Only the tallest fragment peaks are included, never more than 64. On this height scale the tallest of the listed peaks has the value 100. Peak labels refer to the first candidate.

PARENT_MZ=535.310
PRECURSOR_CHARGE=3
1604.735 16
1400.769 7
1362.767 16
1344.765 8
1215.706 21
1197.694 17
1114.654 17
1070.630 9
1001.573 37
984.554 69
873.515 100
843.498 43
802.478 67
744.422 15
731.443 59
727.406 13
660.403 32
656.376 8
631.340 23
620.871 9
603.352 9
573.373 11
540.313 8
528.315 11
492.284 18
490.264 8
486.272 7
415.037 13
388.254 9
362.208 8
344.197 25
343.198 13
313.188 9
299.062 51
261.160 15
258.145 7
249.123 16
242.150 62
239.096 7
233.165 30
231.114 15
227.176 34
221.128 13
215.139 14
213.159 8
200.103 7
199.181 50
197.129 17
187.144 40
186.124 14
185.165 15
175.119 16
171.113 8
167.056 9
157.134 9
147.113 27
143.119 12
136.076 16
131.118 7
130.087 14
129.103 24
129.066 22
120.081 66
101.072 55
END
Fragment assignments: 147.113 is y1+ +K, 388.254 is y3+ +IQ, 573.373 is y4+ +K[Carbamidomethyl], 660.403 is y5+ +S, 731.443 is y6+ +A, 802.478 is y7+ +A, 873.515 is y8+ +A, 1001.573 is y9+ +Q, 1114.654 is y10+ +L, 1215.706 is y11+ +T, 1362.767 is y12+ +F, 129.066 is b2+ +GA, 242.150 is b3+ +L, 490.264 is b5+ +FT, 603.352 is b6+ +L, 129.103 is y1-H2O+, 130.087 is y1-NH3+, 258.145 is y2-NH3+, 984.554 is y9-NH3+, 492.284 is y9-H2O++, 1197.694 is y11-H2O+, 1344.765 is y12-H2O+, 656.376 is b13-H2O++, 101.072 is a2+, 187.144 is internal TL-CO, 197.129 is internal TL-H2O, 200.103 is internal QA, 215.139 is internal TL, 221.128 is internal FT-CO, 231.114 is internal FT-H2O, 233.165 is internal LF-CO, 249.123 is internal FT, 261.160 is internal LF, 313.188 is internal LQA, 343.198 is internal TLQ, 344.197 is internal LFT-H2O, 362.208 is internal LFT, 120.081 is imm(F)
Assignment: GALFTLQAAASK[Carbamidomethyl]IQK (fairly high, 90%)
Chemical formula: C72H122N20O21; Explained intensity: 70%; Cleavages seen: 12 of 14; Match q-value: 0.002; Protein match: Variant surface glycoprotein MITAT 1.2 (P26332); Position in protein: 53-67; Protein's organism: Trypanosoma brucei; Order taken from the database: G1-A2, I13-Q14

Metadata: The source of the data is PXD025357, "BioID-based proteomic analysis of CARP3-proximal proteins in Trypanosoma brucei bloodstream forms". The sample analysed here came from Trypanosoma brucei. Sample details: material: cells; time: bloodstream form. Digestion of the proteins employed trypsin. Mass spectrometer used: Q Exactive. Peaks come from MaxQuant's processed lists, in which most multiply charged fragments are given as 1+.